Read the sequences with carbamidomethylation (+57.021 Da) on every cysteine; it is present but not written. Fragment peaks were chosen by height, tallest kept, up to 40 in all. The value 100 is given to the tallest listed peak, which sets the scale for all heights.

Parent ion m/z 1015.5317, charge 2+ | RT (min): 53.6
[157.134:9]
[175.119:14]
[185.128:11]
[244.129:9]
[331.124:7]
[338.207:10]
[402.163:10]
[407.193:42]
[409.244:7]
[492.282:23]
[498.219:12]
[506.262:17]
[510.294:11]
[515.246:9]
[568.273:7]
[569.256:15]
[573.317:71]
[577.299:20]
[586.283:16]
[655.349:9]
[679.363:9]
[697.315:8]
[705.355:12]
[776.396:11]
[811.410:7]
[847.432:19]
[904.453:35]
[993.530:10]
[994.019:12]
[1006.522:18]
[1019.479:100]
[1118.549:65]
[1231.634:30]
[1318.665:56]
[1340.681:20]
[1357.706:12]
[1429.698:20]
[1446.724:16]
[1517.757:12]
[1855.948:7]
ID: [Gln->pyro-Glu]-QLIATYPDSEETALALRR
Reliability: 90%
Alternatives: none in contention
PTMs: cyclisation to pyroglutamate on the N-terminus; Formula: C89H144N24O30; Residues whose order the peaks leave open: Q1-I3, P7-D8, S9-R17
Annotated peaks:
[157.134:9] "none"
[175.119:14] "y1"
[185.128:11] "none"
[244.129:9] "none"
[331.124:7] "none"
[338.207:10] "b3"
[402.163:10] "none"
[407.193:42] "none"
[409.244:7] "b4"
[492.282:23] "b5-H2O"
[498.219:12] "none"
[506.262:17] "none"
[510.294:11] "b5"
[515.246:9] "none"
[568.273:7] "none"
[569.256:15] "none"
[573.317:71] "y10^2"
[577.299:20] "none"
[586.283:16] "none"
[655.349:9] "b6-H2O"
[679.363:9] "y12^2"
[697.315:8] "none"
[705.355:12] "none"
[776.396:11] "none"
[811.410:7] "y14^2"
[847.432:19] "none"
[904.453:35] "none"
[993.530:10] "none"
[994.019:12] "none"
[1006.522:18] "parent-H2O^2"
[1019.479:100] "none"
[1118.549:65] "none"
[1231.634:30] "none"
[1318.665:56] "none"
[1340.681:20] "y12-NH3"
[1357.706:12] "y12"
[1429.698:20] "none"
[1446.724:16] "none"
[1517.757:12] "none"
[1855.948:7] "b17"

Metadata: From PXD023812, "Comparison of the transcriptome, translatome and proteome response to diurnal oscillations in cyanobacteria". The origin of the sample is Synechocystis sp. PCC 6803 substr. GT-I. Sample details: strain: PCC 6803 substrain GT-I; material: cells; medium: BG-11; setting: turbidostat photobioreactor, artificial day-night light regime, 7% CO2. The protein sample was treated with trypsin for digestion. Instrument used: Q Exactive HF. Fragmentation used: HCD.